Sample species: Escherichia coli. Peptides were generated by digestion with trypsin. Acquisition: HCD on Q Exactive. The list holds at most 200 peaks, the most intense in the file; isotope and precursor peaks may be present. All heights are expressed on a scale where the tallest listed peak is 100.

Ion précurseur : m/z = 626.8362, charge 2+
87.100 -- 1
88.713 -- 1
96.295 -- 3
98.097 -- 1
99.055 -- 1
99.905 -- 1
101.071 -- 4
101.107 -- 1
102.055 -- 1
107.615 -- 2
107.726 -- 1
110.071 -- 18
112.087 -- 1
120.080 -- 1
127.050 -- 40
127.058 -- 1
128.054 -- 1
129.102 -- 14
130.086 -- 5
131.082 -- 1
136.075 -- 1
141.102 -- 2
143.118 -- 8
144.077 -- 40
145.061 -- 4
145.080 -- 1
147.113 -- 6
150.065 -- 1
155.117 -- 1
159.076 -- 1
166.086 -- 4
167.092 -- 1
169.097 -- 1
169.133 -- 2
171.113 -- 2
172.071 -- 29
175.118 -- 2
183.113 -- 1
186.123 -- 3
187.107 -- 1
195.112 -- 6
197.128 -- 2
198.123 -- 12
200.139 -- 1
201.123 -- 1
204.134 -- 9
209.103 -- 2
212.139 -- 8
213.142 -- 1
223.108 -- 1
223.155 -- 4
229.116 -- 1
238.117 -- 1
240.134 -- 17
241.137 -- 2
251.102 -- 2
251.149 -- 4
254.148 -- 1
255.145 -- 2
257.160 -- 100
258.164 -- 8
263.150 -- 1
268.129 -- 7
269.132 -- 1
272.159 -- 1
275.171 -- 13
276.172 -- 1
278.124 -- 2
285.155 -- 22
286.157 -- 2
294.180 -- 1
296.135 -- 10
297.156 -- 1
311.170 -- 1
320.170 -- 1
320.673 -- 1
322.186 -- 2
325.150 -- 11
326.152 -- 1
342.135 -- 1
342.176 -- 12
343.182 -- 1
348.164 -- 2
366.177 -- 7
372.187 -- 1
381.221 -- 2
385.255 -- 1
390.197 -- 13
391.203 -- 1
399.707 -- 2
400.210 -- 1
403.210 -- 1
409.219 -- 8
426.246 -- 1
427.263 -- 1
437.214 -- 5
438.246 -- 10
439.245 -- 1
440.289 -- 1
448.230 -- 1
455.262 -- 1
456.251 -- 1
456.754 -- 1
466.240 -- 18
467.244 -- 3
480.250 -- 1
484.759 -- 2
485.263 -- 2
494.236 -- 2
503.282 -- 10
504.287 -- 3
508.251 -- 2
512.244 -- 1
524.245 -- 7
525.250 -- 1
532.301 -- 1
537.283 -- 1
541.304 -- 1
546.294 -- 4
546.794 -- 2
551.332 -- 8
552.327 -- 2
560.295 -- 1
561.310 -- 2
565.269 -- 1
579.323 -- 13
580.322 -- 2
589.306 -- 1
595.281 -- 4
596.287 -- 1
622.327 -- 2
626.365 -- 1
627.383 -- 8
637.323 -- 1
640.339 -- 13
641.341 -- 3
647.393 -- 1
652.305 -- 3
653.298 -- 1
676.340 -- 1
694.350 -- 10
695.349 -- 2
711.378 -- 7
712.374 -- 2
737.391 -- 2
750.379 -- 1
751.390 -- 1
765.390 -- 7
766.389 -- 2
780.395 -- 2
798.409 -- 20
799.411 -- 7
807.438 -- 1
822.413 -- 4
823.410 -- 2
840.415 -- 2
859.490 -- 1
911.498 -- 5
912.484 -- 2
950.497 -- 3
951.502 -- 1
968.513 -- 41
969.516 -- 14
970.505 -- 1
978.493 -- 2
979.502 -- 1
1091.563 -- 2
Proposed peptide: (+57.02)-NIGISAHIDAGK
Posterior probability: 85%
Other candidates: something unlisted, probability 15%
PTMs: carbamidomethylation on the N-terminus | Elemental formula: C53H89N17O18 | Calculated monoisotopic mass: 1251.6571 Da | Mass error: +0.6 ppm | Intensity explained: 66% | Organism: Escherichia coli | Precursor neutral mass: 1251.658 Da | Order not shown by the fragments: none
Ions assigned: K immonium = 101.107; H immonium = 110.071; y1-H2O = 129.102; y1-NH3 = 130.086; internal SA-CO = 131.082; internal IG-CO = 143.118; a1 = 144.077; a1 isotope = 145.080; y1 = 147.113; internal SA = 159.076; internal IG = 171.113; b1 = 172.071; internal IS-H2O = 183.113; y2-H2O = 186.123; y2-NH3 = 187.107; internal IS = 201.123; y2 = 204.134; internal AH = 209.103; internal HI-CO = 223.155; internal ID = 229.116; internal HI = 251.149; internal ISA-H2O = 254.148; a2 = 257.160; a2 isotope = 258.164; b2-NH3 = 268.129; b2-NH3 isotope = 269.132; internal ISA = 272.159; y3 = 275.171; y3 isotope = 276.172; internal SAH-H2O = 278.124; b2 = 285.155; b2 isotope = 286.157; internal SAH = 296.135; y6++ = 320.673; internal AHI = 322.186; b3-NH3 = 325.150; b3-NH3 isotope = 326.152; b3 = 342.176; b3 isotope = 343.182; internal HID = 366.177; y4-H2O = 372.187; y4 = 390.197; y4 isotope = 391.203; y8++ = 399.707; y8++ isotope = 400.210; internal ISAH = 409.219; a4 = 427.263; internal AHID = 437.214; b4 = 455.262; y9++ = 456.251; y9++ isotope = 456.754; y10++ = 484.759; y10++ isotope = 485.263; y5 = 503.282; y5 isotope = 504.287; y11-H2O++ = 532.301; y11++ = 541.304; y6-H2O = 622.327; y6 = 640.339; y6 isotope = 641.341; y7-NH3 = 694.350; y7-NH3 isotope = 695.349; y7 = 711.378; y8-H2O = 780.395; y8 = 798.409; y8 isotope = 799.411; y9 = 911.498; y10-H2O = 950.497; y10-H2O isotope = 951.502; y10 = 968.513; y10 isotope = 969.516; b9 = 978.493; b9 isotope = 979.502